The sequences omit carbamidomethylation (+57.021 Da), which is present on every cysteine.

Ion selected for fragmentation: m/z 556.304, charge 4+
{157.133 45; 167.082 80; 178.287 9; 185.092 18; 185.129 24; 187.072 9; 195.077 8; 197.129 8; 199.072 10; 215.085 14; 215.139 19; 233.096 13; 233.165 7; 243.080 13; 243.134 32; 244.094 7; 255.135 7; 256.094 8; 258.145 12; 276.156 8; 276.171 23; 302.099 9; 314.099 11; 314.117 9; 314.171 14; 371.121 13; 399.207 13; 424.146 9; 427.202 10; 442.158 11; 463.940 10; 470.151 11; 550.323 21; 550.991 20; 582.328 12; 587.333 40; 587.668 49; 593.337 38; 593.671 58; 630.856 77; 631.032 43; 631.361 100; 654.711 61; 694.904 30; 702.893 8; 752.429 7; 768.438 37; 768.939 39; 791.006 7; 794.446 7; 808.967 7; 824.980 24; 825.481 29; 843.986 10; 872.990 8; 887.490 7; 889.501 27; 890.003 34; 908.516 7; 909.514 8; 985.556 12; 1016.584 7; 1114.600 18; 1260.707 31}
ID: EMALELFKPFIMKELVQR, 90%
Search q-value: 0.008; Neutral mass: 2221.187 Da; Residues the ladder does not order: E1-M2, I11-R18
What each peak is: 1016.584 = y8, 582.328 = y9++ +F, 1260.707 = y10 +P, 630.856 = y10++, 694.904 = y11++ +K, 768.438 = y12++ +F, 824.980 = y13++ +L, 550.323 = y13+++, 889.501 = y14++ +E, 593.337 = y14+++, 631.032 = y15+++ +L, 654.711 = y16+++ +A, 314.171 = y5-NH3++, 243.080 = b2-H2O, 314.117 = b3-H2O, 427.202 = b4-H2O, 233.096 = a2, 593.671 = y14+++ isotope, 631.361 = y10++ isotope, 768.939 = y12++ isotope, 825.481 = y13++ isotope, 890.003 = y14++ isotope

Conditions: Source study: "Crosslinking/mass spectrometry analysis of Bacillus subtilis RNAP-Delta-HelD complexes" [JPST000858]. The sample: organism: Bacillus subtilis; material: purified RNA polymerase complex; genotype: RNAP from helD and rpoE (delta) deletion strain; treatment: delta and HelD added; extract: unfractionated digest (10%). The peptides come from proteins digested with trypsin. The spectra were recorded on Orbitrap Fusion Lumos.